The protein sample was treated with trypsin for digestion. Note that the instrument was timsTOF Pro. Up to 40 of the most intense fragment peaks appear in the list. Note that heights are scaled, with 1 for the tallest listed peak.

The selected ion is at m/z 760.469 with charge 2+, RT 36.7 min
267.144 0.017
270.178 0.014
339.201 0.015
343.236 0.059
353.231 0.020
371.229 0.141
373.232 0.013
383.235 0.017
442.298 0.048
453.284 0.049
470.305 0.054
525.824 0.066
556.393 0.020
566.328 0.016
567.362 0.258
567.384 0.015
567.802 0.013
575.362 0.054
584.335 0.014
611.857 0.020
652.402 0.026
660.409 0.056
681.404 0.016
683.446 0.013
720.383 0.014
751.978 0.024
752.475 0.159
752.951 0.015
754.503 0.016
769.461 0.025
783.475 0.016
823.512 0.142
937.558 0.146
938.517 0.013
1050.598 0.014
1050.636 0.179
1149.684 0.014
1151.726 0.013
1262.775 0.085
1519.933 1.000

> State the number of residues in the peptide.
The peptide has 15 residues.

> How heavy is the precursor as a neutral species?
1518.923 Da = 2 × (m/z − 1.00728).

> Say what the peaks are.
567.362 -> y5; 752.475 -> y7; 823.512 -> y8; 937.558 -> y9; 575.362 -> y11^2+; 1262.775 -> y12; 660.409 -> y13^2+; 371.229 -> b4; 470.305 -> b5; 1050.636 -> b11; 525.824 -> b11^2+; 453.284 -> y4-17; 343.236 -> a4; 1519.933 -> p

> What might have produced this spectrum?
SLGLVLNAGKPPVVR, 0.99